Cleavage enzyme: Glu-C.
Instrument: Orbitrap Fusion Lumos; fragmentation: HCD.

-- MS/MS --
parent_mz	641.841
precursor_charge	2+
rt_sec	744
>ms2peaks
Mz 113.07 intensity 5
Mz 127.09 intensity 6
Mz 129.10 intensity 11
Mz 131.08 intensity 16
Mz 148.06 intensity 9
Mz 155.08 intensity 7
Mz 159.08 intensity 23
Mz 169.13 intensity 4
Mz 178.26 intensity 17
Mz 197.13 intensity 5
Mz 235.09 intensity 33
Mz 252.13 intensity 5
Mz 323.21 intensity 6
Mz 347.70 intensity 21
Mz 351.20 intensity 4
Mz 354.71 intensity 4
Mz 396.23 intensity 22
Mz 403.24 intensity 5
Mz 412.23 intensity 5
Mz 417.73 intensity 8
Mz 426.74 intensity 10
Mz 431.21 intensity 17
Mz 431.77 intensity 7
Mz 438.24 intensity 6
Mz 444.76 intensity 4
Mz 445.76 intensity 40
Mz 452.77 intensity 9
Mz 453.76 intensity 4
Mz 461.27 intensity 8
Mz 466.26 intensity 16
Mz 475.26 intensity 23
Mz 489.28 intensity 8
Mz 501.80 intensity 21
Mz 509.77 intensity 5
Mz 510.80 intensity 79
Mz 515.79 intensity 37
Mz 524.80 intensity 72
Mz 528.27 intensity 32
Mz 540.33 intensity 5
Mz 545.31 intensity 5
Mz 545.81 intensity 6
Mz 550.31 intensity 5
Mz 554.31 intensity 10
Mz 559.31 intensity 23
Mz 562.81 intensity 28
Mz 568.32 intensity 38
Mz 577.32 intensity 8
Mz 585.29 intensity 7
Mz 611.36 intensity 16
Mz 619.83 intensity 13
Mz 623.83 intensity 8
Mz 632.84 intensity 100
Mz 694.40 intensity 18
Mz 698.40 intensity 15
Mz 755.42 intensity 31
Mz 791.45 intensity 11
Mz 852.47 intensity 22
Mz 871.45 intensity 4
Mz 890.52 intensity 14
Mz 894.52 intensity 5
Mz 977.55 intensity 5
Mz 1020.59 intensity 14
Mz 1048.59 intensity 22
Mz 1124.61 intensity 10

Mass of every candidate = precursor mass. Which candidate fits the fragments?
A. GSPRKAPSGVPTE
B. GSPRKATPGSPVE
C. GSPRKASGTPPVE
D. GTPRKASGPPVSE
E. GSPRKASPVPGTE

D
Counting the matched b and y ions gives 4 for A, 7 for B, 2 for C, 20 for D and 4 for E.

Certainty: very strong, 99%
Fragment ions: int. GP-CO at 127.09 | a2 at 131.08 | y1 at 148.06 | int. GP at 155.08 | b2 at 159.08 | int. PV-CO at 169.13 | int. PV at 197.13 | y2 at 235.09 | int. GPP at 252.13 | int. GPPV at 351.20 | b4 at 412.23 | b9-H2O 2+ at 417.73 | b9 2+ at 426.74 | y4 at 431.21 | b10-H2O 2+ at 466.26 | b10 2+ at 475.26 | b11-H2O 2+ at 515.79 | b11 2+ at 524.80 | y5 at 528.27 | b5 at 540.33 | b12-H2O 2+ at 559.31 | y11 2+ at 562.81 | b12 2+ at 568.32 | y6 at 585.29 | b6 at 611.36 | precursor-H2O 2+ at 632.84 | b7 at 698.40 | b8 at 755.42 | b9 at 852.47 | y9 at 871.45 | a11 at 1020.59 | b11 at 1048.59 | y11 at 1124.61